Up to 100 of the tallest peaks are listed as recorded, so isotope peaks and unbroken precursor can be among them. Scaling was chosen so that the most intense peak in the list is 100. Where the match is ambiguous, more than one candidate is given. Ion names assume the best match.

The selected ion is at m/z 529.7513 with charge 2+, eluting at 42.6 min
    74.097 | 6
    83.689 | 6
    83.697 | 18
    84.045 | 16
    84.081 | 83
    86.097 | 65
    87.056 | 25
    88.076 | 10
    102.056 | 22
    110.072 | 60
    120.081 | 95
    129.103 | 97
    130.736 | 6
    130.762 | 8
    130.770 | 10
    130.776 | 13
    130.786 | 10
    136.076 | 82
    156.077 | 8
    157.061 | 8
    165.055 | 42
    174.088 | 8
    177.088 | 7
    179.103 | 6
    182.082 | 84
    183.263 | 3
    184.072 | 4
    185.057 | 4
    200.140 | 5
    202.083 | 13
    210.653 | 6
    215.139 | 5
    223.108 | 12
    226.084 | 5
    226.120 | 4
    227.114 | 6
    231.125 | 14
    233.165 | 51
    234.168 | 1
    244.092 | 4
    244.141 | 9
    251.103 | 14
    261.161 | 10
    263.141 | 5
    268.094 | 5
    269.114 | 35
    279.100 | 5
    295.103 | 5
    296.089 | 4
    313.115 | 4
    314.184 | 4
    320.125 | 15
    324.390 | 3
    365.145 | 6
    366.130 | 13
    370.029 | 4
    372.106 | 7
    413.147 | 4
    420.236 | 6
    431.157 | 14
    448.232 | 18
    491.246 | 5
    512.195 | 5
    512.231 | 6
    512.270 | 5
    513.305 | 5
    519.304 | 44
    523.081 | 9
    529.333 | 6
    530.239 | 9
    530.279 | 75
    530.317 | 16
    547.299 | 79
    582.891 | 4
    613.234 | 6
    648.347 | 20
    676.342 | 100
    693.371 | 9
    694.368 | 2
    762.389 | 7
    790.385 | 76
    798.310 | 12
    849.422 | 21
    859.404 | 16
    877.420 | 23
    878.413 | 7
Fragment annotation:
182.08,y1+ +Y
269.11,y2+ +S
512.20,y4+ +EN
244.14,b2+ +SR
448.23,b4+ +GF
547.30,b5+ +V
676.34,b6+ +E
790.39,b7+ +N
877.42,b8+ +S
251.10,y2-H2O+
365.15,y3-H2O+
366.13,y3-NH3+
227.11,b2-NH3+
859.40,b8-H2O+
420.24,a4+
519.30,a5+
648.35,a6+
762.39,a7+
849.42,a8+
174.09,internal NS-CO
184.07,internal NS-H2O
202.08,internal NS
226.08,internal EN-H2O
244.09,internal EN
84.05,Imm-E-H2O
87.06,Imm-N
102.06,Imm-E
120.08,Imm-F
136.08,Imm-Y
Plausible peptides:
1. SRGFVENSY - 99%
Chemical formula: C46H67N13O16 | Precursor mass error: +4.9 ppm | Taxon: Homo sapiens | Measured neutral mass: 1057.488 Da | Residues the ladder does not order: S1-R2, G3-F4

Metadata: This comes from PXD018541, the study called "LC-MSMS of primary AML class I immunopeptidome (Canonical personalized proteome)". The sample comes from Homo sapiens. The sample: material: leukemic blasts; clinical group: acute myeloid leukemia; extract: MHC class I peptides. Prep note: protease digestion skipped. Mass spectrometer used: Q Exactive HF.